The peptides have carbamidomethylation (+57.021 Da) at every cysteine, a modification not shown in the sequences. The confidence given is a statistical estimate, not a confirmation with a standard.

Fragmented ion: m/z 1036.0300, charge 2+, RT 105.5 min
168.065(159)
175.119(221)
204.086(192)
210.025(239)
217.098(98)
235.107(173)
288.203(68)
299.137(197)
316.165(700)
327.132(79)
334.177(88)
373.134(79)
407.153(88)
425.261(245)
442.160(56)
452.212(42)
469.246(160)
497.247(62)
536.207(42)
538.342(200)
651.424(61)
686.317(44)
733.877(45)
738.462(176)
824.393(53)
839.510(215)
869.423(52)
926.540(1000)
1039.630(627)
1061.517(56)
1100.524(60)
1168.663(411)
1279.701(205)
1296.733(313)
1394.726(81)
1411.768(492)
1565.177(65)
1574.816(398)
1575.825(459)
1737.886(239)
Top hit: FSVYYDQEISTSILHLR, probability 99%
Monoisotopic mass: 2070.0422 Da | Protein: Thyroxine-binding globulin (LOC106585699, A0A1S3PJY5) | Measured neutral mass: 2070.045 Da
Peak identities:
| m/z | ion |
|---|---|
| 175.119 | y1 |
| 217.098 | b2-H2O |
| 235.107 | b2 |
| 288.203 | y2 |
| 299.137 | YY-CO internal |
| 316.165 | b3-H2O |
| 327.132 | YY internal |
| 334.177 | b3 |
| 373.134 | DQE internal |
| 407.153 | YDQ internal |
| 425.261 | y3 |
| 442.160 | YYD internal |
| 469.246 | a4 |
| 497.247 | b4 |
| 538.342 | y4 |
| 651.424 | y5 |
| 738.462 | y6 |
| 839.510 | y7 |
| 926.540 | y8 |
| 1039.630 | y9 |
| 1168.663 | y10 |
| 1279.701 | y11-NH3 |
| 1296.733 | y11 |
| 1394.726 | y12-NH3 |
| 1411.768 | y12 |
| 1574.816 | y13 |
| 1575.825 | y13 M+1 |
| 1737.886 | y14 |

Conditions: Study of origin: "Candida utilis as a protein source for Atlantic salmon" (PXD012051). Species: Salmo salar. Atlantic salmon were fed a fishmeal control diet or diets with soybean meal and/or Candida utilis yeast to study distal intestine responses and plasma proteome changes. Plasma from four fish per diet (fishmeal, soybean meal, soybean meal plus 200 g/kg C. utilis, fishmeal plus 200 g/kg C. utilis) was sampled after 30 days of feeding and analysed by label-free proteomics. Sample details: material: blood plasma. The peptides result from digestion with trypsin. Instrument of acquisition: Q Exactive.